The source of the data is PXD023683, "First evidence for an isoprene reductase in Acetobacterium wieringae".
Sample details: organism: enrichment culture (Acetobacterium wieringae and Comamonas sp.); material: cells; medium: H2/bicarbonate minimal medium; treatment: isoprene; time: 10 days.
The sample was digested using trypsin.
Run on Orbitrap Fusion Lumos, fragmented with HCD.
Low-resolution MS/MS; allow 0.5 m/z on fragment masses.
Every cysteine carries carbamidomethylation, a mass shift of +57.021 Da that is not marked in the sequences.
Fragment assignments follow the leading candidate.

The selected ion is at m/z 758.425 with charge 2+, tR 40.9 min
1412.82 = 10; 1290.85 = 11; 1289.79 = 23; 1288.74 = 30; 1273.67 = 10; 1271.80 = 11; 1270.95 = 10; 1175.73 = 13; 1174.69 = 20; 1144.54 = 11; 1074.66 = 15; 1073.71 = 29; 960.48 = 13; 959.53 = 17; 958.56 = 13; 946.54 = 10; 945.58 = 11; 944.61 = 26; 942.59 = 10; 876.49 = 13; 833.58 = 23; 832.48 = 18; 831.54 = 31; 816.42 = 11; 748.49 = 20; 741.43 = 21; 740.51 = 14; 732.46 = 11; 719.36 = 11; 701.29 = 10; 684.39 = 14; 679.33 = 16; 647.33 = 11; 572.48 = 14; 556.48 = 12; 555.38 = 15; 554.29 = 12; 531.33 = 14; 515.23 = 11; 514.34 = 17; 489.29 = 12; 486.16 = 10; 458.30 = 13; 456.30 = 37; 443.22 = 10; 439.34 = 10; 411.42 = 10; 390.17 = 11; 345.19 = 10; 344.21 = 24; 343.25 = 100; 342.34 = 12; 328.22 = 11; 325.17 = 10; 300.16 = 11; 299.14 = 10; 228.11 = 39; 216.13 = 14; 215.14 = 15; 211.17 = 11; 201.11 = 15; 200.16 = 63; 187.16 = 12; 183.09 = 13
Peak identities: {"343.25": "y3", "456.30": "y4", "555.38": "y5", "684.39": "y6", "831.54": "y7", "944.61": "y8", "1073.71": "y9", "1174.69": "y10", "1288.74": "y11", "228.11": "b2", "342.34": "b3", "443.22": "b4", "439.34": "y4-17", "211.17": "b2-17", "325.17": "b3-17", "554.29": "b5-18", "200.16": "a2", "945.58": "y8+i", "1074.66": "y9+i", "1175.73": "y10+i", "1289.79": "y11+i"}
Peptide matches:
* NLNTELFEVIPVK (secure)
Molecular formula: C70H114N16O21
Theoretical neutral mass: 1514.8344 Da
Matched intensity: 49%
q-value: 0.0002
Observed mass: 1514.835 Da
Stretches of unproven order: N1-L2, P11-K13